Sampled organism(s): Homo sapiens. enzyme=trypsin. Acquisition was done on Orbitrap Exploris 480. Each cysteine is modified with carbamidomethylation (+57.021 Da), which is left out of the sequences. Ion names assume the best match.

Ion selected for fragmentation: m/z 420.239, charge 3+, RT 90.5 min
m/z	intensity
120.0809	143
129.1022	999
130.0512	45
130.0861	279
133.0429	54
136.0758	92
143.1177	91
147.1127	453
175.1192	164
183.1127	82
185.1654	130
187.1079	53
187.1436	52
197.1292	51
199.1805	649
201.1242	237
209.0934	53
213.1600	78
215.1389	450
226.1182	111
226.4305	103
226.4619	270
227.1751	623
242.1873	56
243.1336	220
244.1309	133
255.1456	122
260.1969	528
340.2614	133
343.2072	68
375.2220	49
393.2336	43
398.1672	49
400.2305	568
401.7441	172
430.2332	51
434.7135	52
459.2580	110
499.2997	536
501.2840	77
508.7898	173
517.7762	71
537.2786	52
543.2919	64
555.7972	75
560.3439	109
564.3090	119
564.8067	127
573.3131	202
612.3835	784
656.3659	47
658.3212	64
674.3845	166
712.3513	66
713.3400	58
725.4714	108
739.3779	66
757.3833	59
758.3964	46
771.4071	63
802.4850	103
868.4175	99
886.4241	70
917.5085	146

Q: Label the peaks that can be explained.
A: 129.1022: y1-H2O, 260.1969: y2, 147.1127: y1, 215.1389: a2, 130.0861: y1-NH3, 243.1336: b2, 573.3131: y10++, 508.7898: y9++, 401.7441: y7++, 674.3845: y6, 917.5085: y8, 564.8067: y10-NH3++, 564.3090: y10-H2O++, 459.2580: y8++, 560.3439: y5, 802.4850: y7, 242.1873: y2-H2O, 375.2220: y3, 656.3659: y6-H2O, 393.2336: y7-NH3++

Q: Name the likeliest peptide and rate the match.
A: IEVDKNGKDLK
Estimated confidence: 99%
Also possible: -

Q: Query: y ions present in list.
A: y1, y2, y3, y5, y6, y7, y8, y9 and y10.

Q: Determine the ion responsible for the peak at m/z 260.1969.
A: The m/z 260.1969 peak is y2, meaning the last 2 residues (LK), charge 1+.

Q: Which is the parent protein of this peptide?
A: Versican core protein (VCAN, P13611), residues 69 to 79.